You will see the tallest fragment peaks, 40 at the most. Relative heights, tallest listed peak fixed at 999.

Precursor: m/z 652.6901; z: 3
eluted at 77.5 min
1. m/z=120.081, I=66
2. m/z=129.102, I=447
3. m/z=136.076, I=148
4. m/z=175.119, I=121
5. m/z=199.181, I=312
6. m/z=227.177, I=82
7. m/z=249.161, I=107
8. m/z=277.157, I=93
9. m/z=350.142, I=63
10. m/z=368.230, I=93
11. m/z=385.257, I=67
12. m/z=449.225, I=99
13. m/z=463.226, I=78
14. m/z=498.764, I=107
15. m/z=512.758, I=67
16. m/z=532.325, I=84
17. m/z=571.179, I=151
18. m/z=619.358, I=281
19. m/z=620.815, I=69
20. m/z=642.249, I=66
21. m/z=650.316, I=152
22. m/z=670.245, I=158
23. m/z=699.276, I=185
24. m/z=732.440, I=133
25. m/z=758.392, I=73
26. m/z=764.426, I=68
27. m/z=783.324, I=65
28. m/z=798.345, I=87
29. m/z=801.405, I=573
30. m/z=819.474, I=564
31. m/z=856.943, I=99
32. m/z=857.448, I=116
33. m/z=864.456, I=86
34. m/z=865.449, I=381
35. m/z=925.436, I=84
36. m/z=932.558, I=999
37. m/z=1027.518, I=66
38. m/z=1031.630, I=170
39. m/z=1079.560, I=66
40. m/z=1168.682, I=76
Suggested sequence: IIKPC[Cysteinyl]NHVLSLSFPIR (prob. 85%)
Chemical formula: C88H146N24O22S2; Monoisotopic mass: 1955.0485 Da; Error: -0.0 ppm; Precursor neutral mass: 1955.048 Da; Order taken from the database: P4-N6, P14-I15
Ion assignments: 120.08 (imm F), 175.12 (y(1)), 199.18 (a(2)), 227.18 (b(2)), 368.23 (y(3)-NH3), 385.26 (y(3)), 463.23 (b(7)^2), 512.76 (b(8)^2), 532.33 (y(4)), 571.18 (int PC[Cysteinyl]NH), 619.36 (y(5)), 670.25 (int PC[Cysteinyl]NHV), 732.44 (y(6)), 783.32 (int PC[Cysteinyl]NHVL), 801.41 (y(13)^2), 819.47 (y(7)), 856.94 (y(14)-NH3^2), 857.45 (y(14)-NH3^2 M+1), 865.45 (y(14)^2), 925.44 (b(7)), 932.56 (y(8)), 1031.63 (y(9)), 1168.68 (y(10))

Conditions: Sample organism: Homo sapiens. Sample details: strain: HCCLM3; material: cells; treatment: ionizing irradiation; extract: CRTC2 pull-down, tryptic digest. Protein cleavage by trypsin. Instrument used: Orbitrap Eclipse. Fragmentation used: HCD.